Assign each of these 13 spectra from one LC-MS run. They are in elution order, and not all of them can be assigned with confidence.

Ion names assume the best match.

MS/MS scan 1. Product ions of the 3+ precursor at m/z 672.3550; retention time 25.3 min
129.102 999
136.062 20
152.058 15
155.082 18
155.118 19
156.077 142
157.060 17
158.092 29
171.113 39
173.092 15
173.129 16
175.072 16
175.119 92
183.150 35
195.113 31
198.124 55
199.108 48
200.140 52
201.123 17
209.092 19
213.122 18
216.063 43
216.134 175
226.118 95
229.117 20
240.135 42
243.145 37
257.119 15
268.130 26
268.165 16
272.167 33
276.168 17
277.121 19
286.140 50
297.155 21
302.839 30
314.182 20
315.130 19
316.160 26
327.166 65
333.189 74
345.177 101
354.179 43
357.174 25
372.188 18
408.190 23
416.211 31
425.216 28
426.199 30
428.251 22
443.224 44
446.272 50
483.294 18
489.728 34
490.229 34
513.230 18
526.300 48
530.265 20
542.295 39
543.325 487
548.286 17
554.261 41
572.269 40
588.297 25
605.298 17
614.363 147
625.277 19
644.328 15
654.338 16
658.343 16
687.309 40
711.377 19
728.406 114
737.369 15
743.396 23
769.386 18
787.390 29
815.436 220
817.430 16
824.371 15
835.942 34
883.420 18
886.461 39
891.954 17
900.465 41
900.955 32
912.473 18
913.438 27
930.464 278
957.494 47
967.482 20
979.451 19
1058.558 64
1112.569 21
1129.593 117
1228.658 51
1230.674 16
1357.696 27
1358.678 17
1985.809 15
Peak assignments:
- y1, 175.119
- y3, 333.189
- a3, 200.140
- b10, 957.494
- b9, 886.461
- b2, 171.113
- y1-17, 158.092
- y3-17, 316.160
- y10-17, 1112.569
- b18-17(2+), 912.473
- y2, 276.168
Proposed peptide: LGGLETDLSANVLRQDGTR (0.75)

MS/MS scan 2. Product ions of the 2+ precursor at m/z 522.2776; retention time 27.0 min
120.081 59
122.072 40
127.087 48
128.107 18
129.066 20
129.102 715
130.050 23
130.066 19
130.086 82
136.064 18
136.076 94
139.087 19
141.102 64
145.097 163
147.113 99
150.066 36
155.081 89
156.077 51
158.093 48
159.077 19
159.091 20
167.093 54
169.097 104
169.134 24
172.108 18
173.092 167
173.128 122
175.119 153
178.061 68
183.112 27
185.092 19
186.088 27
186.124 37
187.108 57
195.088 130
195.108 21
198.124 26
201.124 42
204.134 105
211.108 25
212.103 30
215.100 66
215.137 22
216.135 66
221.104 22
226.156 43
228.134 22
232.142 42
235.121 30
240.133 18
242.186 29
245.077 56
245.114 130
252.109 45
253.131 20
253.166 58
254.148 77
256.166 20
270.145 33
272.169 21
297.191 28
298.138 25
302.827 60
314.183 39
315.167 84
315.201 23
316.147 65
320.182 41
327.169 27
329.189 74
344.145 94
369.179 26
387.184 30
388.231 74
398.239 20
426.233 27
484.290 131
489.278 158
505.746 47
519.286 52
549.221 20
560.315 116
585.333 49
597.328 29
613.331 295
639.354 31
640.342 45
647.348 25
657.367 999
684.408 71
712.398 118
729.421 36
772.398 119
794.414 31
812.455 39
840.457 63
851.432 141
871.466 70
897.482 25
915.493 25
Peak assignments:
- y7, 657.367
- b2, 173.092
- a2, 145.097
- y5, 489.278
- y1, 175.119
- b10-18, 851.432
- y8, 772.398
- y6, 560.315
- b2-18, 155.081
- int TGVG, 315.167
- b3-18, 254.148
- y7(2+), 329.189
- y4, 388.231
- y9, 871.466
- y1-17, 158.093
- y7-17, 640.342
- y2, 232.142
- y7-18(2+), 320.182
- y3-17, 314.183
- int PAT, 270.145
- y7-18, 639.354
- b9-18, 794.414
- b4, 387.184
- int PATG, 327.169
- int PATGV, 426.233
- b4-18, 369.179
Proposed peptide: ATVDPATGVGR (0.99)
Precursor error: -0.1 ppm; Peptide ends: one end was not made by the enzyme

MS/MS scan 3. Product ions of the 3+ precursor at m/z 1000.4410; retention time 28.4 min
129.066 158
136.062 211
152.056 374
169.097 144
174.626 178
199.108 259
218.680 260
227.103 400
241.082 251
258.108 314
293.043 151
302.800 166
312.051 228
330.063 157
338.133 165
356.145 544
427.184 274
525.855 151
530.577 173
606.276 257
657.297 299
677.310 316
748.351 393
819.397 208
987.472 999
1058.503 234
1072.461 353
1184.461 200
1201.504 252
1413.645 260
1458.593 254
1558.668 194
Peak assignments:
- y11, 987.472
- int PEE, 356.145
- int PE, 227.103
- y8, 748.351
- b11, 1072.461
- y7, 677.310
- int EQ, 258.108
- b6, 657.297
- int PEEA, 427.184
- y15, 1413.645
- int PE-28, 199.108
- y6, 606.276
- b14, 1458.593
- b12, 1201.504
- y12, 1058.503
- y9, 819.397
- b12-17, 1184.461
- int PEE-18, 338.133
- int AG, 129.066
- int AP, 169.097
Proposed peptide: RQAGEDESGAAEQEQPEEAPAAAAGDEASK (0.90)
Precursor error: -0.4 ppm; Peptide ends: one end was not made by the enzyme

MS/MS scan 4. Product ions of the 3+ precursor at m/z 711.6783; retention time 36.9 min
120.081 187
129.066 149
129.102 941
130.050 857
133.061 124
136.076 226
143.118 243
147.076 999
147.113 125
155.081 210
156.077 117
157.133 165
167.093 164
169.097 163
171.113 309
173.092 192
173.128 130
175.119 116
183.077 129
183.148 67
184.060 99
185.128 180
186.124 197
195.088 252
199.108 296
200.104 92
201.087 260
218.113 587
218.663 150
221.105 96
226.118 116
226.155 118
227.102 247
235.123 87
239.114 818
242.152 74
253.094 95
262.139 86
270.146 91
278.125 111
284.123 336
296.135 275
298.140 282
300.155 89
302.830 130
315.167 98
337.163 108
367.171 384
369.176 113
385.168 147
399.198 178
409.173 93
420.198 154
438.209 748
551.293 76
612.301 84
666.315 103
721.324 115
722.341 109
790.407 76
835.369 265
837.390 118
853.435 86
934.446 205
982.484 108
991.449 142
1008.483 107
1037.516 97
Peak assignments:
- y1, 147.076
- y1-17, 130.050
- b2, 239.114
- b5, 438.209
- y2, 218.113
- b4, 367.171
- int PAD, 284.123
- int GL, 171.113
- int EP-28, 199.108
- int PEA, 298.140
- b3, 296.135
- b9, 835.369
- y2-17, 201.087
- int HG, 195.088
- int EP, 227.102
- int GL-28, 143.118
- b10, 934.446
- int GK, 186.124
- int HG-28, 167.093
- int AP, 169.097
- b5-18, 420.198
- y1-18, 129.066
- b11, 991.449
- b18(2+), 837.390
- b8, 721.324
- int PEAA, 369.176
- b3-18, 278.125
- int HGAA, 337.163
- int GKE, 315.167
- b2-18, 221.105
- y2-18, 200.104
- int GLE, 300.155
- int AGL, 242.152
Proposed peptide: THGAAPADNVGKEPEAAGLEAQ (0.99)
Precursor error: -0.2 ppm; Peptide ends: one end was not made by the enzyme

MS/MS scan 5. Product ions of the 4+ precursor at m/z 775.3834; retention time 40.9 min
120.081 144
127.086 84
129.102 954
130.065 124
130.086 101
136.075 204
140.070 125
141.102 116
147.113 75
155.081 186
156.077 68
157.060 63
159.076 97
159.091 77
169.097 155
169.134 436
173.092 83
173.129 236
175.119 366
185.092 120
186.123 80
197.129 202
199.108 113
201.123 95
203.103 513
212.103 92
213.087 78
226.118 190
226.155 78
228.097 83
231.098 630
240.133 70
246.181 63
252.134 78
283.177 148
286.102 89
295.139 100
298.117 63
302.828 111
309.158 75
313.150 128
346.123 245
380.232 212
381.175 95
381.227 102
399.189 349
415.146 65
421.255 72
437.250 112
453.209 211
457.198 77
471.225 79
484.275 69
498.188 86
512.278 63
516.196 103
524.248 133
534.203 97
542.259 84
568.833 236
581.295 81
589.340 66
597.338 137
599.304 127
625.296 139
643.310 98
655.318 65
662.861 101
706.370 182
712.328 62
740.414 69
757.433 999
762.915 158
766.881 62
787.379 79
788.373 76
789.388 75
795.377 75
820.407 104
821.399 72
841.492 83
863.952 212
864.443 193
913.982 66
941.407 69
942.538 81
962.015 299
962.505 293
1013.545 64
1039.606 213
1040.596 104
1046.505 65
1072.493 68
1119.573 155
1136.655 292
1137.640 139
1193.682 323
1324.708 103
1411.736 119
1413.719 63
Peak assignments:
- y7, 757.433
- b2, 231.098
- a2, 203.103
- y1, 175.119
- int PVSD, 399.189
- y12, 1193.682
- y19(2+), 962.015
- y11, 1136.655
- b3, 346.123
- y11(2+), 568.833
- y10, 1039.606
- int PPGK, 380.232
- y17(2+), 863.952
- int PAG, 226.118
- y14(2+), 706.370
- y15(2+), 762.915
- int PGK, 283.177
- y12(2+), 597.338
- int PAGS, 313.150
- int PVSDIS, 599.304
- y14, 1411.736
- y13, 1324.708
- b5-18, 516.196
- y13(2+), 662.861
- b5, 534.203
- y9, 942.538
- int GPP, 252.134
- b2-18, 213.087
- int GPPG, 309.158
- y7-17, 740.414
- y5, 589.340
- b4-18, 415.146
Proposed peptide: TEDSTPAGSGTATPVSDISMGPPGKPASAQKR (0.90)
Precursor error: +1.9 ppm; Peptide ends: one end was not made by the enzyme

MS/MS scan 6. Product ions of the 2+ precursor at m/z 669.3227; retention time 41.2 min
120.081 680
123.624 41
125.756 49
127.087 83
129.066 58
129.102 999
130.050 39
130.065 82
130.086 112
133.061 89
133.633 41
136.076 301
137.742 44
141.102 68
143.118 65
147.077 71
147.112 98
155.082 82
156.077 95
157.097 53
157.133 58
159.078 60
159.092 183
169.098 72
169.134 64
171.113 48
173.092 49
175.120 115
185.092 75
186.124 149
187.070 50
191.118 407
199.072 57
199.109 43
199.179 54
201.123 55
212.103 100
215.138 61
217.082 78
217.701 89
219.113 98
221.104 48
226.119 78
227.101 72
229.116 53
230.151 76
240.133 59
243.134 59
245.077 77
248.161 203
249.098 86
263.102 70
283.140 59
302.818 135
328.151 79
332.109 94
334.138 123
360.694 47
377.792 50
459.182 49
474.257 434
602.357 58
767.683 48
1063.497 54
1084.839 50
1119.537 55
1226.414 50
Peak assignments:
- y1-18, 129.102
- Imm-F, 120.081
- y4, 474.257
- a2, 191.118
- y2, 248.161
- Imm-W, 159.092
- b3, 334.138
- y1-17, 130.086
- y1, 147.112
- b2, 219.113
- int DES, 332.109
- int PET, 328.151
- y2-18, 230.151
- y5, 602.357
- y9, 1119.537
Proposed peptide: AFDESWKPETK (0.99)
Precursor error: +0.7 ppm; Peptide ends: one end was not made by the enzyme

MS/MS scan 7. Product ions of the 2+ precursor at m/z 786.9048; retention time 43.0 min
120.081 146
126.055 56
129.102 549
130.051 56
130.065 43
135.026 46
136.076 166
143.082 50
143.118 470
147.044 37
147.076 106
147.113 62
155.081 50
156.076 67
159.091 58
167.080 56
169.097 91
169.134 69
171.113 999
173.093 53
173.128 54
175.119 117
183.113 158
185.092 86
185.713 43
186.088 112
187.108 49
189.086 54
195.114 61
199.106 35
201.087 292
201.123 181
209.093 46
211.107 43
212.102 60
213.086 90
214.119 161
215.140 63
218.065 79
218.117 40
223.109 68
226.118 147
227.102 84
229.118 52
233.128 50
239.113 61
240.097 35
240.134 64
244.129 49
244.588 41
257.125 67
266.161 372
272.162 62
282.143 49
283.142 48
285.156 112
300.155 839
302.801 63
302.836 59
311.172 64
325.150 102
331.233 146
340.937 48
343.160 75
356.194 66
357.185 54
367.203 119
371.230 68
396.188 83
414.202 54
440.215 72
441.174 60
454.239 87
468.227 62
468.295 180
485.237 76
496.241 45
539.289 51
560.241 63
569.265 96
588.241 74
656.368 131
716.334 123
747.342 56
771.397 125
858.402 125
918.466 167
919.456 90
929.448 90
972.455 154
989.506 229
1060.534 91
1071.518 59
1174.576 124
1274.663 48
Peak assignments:
- b2, 171.113
- b3, 300.155
- a2, 143.118
- y9, 989.506
- y4, 468.295
- y8, 918.466
- y3, 331.233
- Imm-F, 120.081
- y6, 656.368
- y7, 771.397
- y11, 1174.576
- int VNA, 285.156
- int EVN-18, 325.150
- y10, 1060.534
- int STHK, 454.239
- int EVN, 343.160
- int NAA, 257.125
- int VNAA, 356.194
- a3, 272.162
- int DSTH, 441.174
- b3-18, 282.143
- b5-17, 496.241
Proposed peptide: VAEVNAAFDSTHKAL (0.99)
Precursor error: +0.4 ppm; Peptide ends: one end was not made by the enzyme

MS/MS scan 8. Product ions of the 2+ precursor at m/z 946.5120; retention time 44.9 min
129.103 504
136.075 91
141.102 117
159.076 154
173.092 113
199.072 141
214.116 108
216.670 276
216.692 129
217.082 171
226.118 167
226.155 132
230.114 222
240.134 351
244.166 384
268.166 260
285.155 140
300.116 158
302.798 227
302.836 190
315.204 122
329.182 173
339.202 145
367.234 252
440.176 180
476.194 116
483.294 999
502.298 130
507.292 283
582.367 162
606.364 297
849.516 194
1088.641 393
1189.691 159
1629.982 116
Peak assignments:
- y5, 483.294
- y1-18, 129.103
- y12, 1088.641
- y2, 244.166
- int PAA, 240.134
- int PAAPVA, 507.292
- int APV, 268.166
- int PVAV, 367.234
- y9, 849.516
- int TQV, 329.182
- y6, 582.367
- y13, 1189.691
- b2, 159.076
- int AAPV, 339.202
- y2-18, 226.155
- y3, 315.204
- b5, 476.194
Proposed peptide: SASETQVTPAAPVAVPAAPK (0.90)
Precursor error: +2.3 ppm; Peptide ends: one end was not made by the enzyme

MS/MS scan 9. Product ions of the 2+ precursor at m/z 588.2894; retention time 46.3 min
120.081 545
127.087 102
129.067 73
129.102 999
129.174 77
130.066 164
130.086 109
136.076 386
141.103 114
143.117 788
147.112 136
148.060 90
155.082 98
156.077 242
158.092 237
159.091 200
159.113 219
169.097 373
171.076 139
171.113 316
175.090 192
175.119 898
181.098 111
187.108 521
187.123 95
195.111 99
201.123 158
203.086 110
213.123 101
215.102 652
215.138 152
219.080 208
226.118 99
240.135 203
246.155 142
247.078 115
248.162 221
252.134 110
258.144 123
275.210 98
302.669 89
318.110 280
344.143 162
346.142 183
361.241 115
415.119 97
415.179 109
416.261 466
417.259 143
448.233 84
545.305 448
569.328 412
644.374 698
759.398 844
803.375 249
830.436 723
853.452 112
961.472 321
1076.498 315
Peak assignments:
- y1, 175.119
- y7, 759.398
- int AV-28, 143.117
- y8, 830.436
- y6, 644.374
- b2, 215.102
- a2, 187.108
- y4, 416.261
- y5, 545.305
- y9, 961.472
- int AV, 171.113
- y10, 1076.498
- int DMA, 318.110
- y1-17, 158.092
- int MA-28, 175.090
- b3, 346.142
- int DVE, 344.143
- y2, 246.155
- int MA, 203.086
- int ADVE, 415.179
Proposed peptide: VDMADVEAVAR (0.99)
Precursor error: -0.8 ppm; Peptide ends: one end was not made by the enzyme

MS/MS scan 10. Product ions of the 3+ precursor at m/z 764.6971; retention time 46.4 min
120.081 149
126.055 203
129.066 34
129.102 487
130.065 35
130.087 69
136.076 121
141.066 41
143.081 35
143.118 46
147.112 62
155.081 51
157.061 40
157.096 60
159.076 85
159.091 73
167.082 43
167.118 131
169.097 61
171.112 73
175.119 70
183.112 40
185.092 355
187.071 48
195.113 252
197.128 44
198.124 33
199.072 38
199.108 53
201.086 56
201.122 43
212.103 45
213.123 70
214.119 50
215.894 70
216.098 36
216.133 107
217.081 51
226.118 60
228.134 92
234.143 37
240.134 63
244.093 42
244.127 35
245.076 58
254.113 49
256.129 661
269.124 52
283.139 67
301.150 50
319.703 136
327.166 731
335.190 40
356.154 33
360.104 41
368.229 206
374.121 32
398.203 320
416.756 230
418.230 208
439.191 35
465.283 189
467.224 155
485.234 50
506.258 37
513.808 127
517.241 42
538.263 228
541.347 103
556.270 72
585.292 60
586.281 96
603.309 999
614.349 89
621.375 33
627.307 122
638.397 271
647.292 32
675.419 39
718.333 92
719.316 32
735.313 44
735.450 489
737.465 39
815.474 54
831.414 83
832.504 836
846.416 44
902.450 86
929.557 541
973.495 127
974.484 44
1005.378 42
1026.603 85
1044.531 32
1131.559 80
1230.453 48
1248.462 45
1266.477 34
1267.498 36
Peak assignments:
- y8, 832.504
- y9, 929.557
- y7, 735.450
- y6, 638.397
- y8(2+), 416.756
- y7(2+), 368.229
- y9(2+), 465.283
- y6(2+), 319.703
- y10(2+), 513.808
- b2, 216.133
- y5, 541.347
- y10, 1026.603
- Imm-W, 159.091
- y1, 175.119
- y8-17, 815.474
- b2-17, 199.108
- b11-18, 1248.462
- b8, 1005.378
- b4, 517.241
- int DDE, 360.104
- b11, 1266.477
- y6-17, 621.375
- b2-18, 198.124
- int DEE, 374.121
Proposed peptide: SKWDDEEDSSSPPPPPPVVAR (0.99)
Precursor error: -0.5 ppm; Peptide ends: one end was not made by the enzyme

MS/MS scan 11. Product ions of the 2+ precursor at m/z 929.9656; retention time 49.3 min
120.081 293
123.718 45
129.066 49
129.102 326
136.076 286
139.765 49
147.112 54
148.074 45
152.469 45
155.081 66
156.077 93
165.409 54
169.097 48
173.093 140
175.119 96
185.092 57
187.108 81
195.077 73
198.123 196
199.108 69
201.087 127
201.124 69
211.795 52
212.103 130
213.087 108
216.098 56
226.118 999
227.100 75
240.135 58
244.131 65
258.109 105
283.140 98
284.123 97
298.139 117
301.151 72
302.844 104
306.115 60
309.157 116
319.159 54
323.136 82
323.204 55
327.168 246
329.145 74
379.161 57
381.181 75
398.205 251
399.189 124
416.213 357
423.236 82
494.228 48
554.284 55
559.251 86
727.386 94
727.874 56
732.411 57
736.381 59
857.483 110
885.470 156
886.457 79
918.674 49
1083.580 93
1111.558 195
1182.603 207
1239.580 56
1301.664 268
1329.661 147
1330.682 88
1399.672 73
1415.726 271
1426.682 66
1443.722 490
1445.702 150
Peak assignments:
- b14, 1443.722
- y4, 416.213
- Imm-F, 120.081
- a14, 1415.726
- y4-18, 398.205
- b12, 1182.603
- b11, 1111.558
- b9, 885.470
- b13, 1329.661
- a2, 173.093
- b2, 201.087
- y4-17, 399.189
- int PEA, 298.139
- a9, 857.483
- b3, 258.109
- int PEAFN, 559.251
- y3-18, 301.151
- b14-17, 1426.682
- y3, 319.159
Proposed peptide: AEGLTVRGTPEAFNPQTA (0.90)
Precursor error: -2.9 ppm; Peptide ends: one end was not made by the enzyme

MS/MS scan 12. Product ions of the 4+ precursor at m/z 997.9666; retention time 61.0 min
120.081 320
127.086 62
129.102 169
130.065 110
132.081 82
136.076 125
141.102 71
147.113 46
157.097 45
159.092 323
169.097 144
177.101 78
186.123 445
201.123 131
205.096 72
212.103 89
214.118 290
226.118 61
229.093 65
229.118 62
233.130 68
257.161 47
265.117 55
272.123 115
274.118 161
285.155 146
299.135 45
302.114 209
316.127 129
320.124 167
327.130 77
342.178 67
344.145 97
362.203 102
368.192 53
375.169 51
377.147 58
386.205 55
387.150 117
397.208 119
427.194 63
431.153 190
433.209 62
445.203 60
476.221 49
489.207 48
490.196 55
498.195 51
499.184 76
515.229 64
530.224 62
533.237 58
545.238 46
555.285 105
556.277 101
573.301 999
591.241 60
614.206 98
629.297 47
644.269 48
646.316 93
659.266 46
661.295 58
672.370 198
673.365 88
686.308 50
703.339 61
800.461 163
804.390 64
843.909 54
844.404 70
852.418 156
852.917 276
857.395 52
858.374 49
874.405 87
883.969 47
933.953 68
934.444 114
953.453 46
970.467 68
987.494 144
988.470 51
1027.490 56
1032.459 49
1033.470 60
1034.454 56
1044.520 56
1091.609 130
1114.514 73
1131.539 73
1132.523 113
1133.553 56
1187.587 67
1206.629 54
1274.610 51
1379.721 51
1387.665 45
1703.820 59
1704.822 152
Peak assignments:
- y5, 573.301
- a2, 186.123
- Imm-W, 159.092
- Imm-F, 120.081
- b2, 214.118
- y16(2+), 852.917
- int DW, 302.114
- y6, 672.370
- int DWE, 431.153
- y1-18, 129.102
- int ATM[+15.9949], 320.124
- y7, 800.461
- int DW-28, 274.118
- y16, 1704.822
- b3, 285.155
- b9, 987.494
- int DI-28, 201.123
- y9, 1091.609
- int WE, 316.127
- Imm-Y, 136.076
- int DGVD, 387.150
- int DGV, 272.123
- y17(2+), 934.444
- y5-18, 555.285
- y3, 362.203
- y5-17, 556.277
- int DID, 344.145
- b6, 646.316
- int PN, 212.103
- b8, 874.405
- int GF-28, 177.101
- int PGGN[+0.9840], 327.130
- int GF, 205.096
- y16-17(2+), 844.404
- b9-17, 970.467
- int INN, 342.178
- int NN, 229.093
- y15(2+), 804.390
- b5-18, 515.229
- int PNSQ, 427.194
- int DIDW, 530.224
- int DI, 229.118
- int ATM[+15.9949]I, 433.209
- int GFDG, 377.147
- b5, 533.237
- b10, 1044.520
- b10-17, 1027.490
- b4, 386.205
- y10, 1206.629
- y16-18(2+), 843.909
- b4-18, 368.192
- b8-17, 857.395
- int M[+15.9949]IN, 375.169
- b6-17, 629.297
- a3, 257.161
- y1, 147.113
- int GV, 157.097
- int PNS, 299.135
Proposed peptide: NVATM[+15.9949]INNLGFDGVDIDWEYPGGN[+0.9840]GDDYKKVPNSQK via the M+1 peak (0.90)

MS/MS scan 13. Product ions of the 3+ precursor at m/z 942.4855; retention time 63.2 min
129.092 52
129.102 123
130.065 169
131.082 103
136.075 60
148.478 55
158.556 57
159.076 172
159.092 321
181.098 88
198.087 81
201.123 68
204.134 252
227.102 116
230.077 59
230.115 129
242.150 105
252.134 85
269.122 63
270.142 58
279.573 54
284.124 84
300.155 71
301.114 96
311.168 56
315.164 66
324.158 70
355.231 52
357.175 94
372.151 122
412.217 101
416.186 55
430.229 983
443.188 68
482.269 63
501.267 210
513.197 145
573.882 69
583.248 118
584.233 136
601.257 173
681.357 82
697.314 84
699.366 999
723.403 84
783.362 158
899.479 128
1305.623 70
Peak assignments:
- y7, 699.366
- y4, 430.229
- Imm-W, 159.092
- y2, 204.134
- y5, 501.267
- b7, 601.257
- b2, 159.076
- b9-18, 783.362
- b6-17, 513.197
- b7-17, 584.233
- b3, 230.115
- y9, 899.479
- y1-18, 129.102
- int AADN, 372.151
- b7-18, 583.248
- int PE, 227.102
- int LQ, 242.150
- a2, 131.082
- y4-18, 412.217
- int ADN, 301.114
- int DLQ, 357.175
- int PTA-18, 252.134
- int PEG, 284.124
- b8-17, 697.314
- y7-18, 681.357
- int IAD, 300.155
- int IS, 201.123
- y3-18, 315.164
- int DN, 230.077
- int PTA, 270.142
Proposed peptide: SAAADNAISIADLQIWSAQSIPTAPEGK (0.90)
Precursor error: +3.7 ppm; Peptide ends: one end was not made by the enzyme

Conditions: Trypsin shaving of the conidial surface of four Aspergillus species (A. fumigatus, A. fischeri, A. oerlinghausenensis, A. lentulus) in resting and swollen (4 h germinated) conidia. The aim is to find surface proteins unique to A. fumigatus. Three biological replicates per species. Experimental condition: material: conidial surface peptides (trypsin shaving); medium: potato dextrose agar. Protease for the digest: trypsin. Run on Q Exactive HF.